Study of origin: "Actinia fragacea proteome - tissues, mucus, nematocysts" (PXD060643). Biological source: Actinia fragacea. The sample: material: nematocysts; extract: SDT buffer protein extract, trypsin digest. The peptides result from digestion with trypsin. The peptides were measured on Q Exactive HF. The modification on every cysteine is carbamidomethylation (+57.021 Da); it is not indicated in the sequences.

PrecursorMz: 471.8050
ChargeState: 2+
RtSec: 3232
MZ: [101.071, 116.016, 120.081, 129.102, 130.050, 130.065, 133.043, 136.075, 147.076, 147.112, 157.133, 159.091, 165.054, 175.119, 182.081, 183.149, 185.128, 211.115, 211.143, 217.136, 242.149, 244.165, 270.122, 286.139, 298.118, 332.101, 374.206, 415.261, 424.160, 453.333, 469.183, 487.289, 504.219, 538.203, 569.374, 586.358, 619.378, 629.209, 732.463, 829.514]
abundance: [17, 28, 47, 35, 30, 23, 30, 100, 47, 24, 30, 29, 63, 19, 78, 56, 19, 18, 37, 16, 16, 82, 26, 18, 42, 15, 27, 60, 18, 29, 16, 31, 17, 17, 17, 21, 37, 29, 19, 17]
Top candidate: IPLYLVPK, 99%
Modified residues: none
Chemical formula: C48H79N9O10
Error: +0.5 ppm
Share of listed intensity explained: 42%
Protein: Folylpolyglutamate synthase (LOC116304038, A0A6P8ITG2)
Precursor neutral mass: 941.595 Da
Order taken from the database: L5-V6
Annotated peaks:
  136.075 imm. Y
  244.165 y2
  415.261 y7++
  183.149 a2
  211.143 b2
  619.378 y5
  129.102 y1-H2O
  487.289 b4
  374.206 PLY internal
  147.112 y1
  586.358 PLYLV internal
  732.463 y6
  829.514 y7